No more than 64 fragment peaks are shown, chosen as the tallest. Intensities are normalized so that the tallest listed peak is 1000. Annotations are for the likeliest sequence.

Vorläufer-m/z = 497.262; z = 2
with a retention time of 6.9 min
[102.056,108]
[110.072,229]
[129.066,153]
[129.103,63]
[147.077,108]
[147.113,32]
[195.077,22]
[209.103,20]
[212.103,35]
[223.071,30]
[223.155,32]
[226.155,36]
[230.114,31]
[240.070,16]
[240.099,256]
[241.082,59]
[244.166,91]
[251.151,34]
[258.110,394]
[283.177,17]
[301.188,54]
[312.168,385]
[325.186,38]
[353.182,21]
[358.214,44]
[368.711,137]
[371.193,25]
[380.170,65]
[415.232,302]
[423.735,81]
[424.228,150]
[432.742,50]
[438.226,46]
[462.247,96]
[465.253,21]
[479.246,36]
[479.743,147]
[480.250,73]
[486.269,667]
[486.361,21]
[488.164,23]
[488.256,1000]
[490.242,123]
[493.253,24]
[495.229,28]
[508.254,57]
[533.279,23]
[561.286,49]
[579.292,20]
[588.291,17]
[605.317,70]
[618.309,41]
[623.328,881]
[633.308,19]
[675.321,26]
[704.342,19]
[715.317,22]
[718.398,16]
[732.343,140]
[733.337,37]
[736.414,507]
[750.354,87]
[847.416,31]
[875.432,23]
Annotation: 147.113 = y1; 244.166 = y2; 301.188 = y3; 358.214 = y4; 415.232 = y5; 486.269 = y6; 623.328 = y7; 312.168 = y7++; 736.414 = y8; 368.711 = y8++; 432.742 = y9++; 258.110 = b2; 371.193 = b3; 508.254 = b4; 579.292 = b5; 750.354 = b8; 847.416 = b9; 129.103 = y1-H2O; 226.155 = y2-H2O; 283.177 = y3-H2O; 424.228 = y9-NH3++; 240.099 = b2-H2O; 241.082 = b2-NH3; 353.182 = b3-H2O; 490.242 = b4-H2O; 561.286 = b5-H2O; 675.321 = b7-H2O; 732.343 = b8-H2O; 102.056 = a1; 230.114 = a2; 488.256 = precursor-H2O++; 129.066 = int AG; 209.103 = int HA; 212.103 = int GGP; 223.155 = int IH-CO; 251.151 = int IH; 110.072 = imm(H)
Sequence: EQIHAGGGPK
Estimated confidence: near certain
Modifications: none | Calculated monoisotopic mass: 992.5039 Da | Explained intensity: 85% | Backbone bonds with an ion: 9 of 9 | From protein: Propionyl-CoA carboxylase beta chain (SAMN02745219_00417, A0A1M6BJH0) | Position in protein: 15-24 | Measured neutral mass: 992.509 Da | Stretches of unproven order: none

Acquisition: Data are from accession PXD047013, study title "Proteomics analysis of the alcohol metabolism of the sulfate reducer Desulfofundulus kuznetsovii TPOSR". Species of origin: Desulfofundulus sp. TPOSR. The sample: strain: TPOSR (DSM 110707); genome: GCF_011393055.1; material: cells; treatment: lactate (20 mM) as electron donor; time: mid-exponential phase. The proteins were cleaved with trypsin. Spectra from Orbitrap Exploris 480, fragmentation method HCD.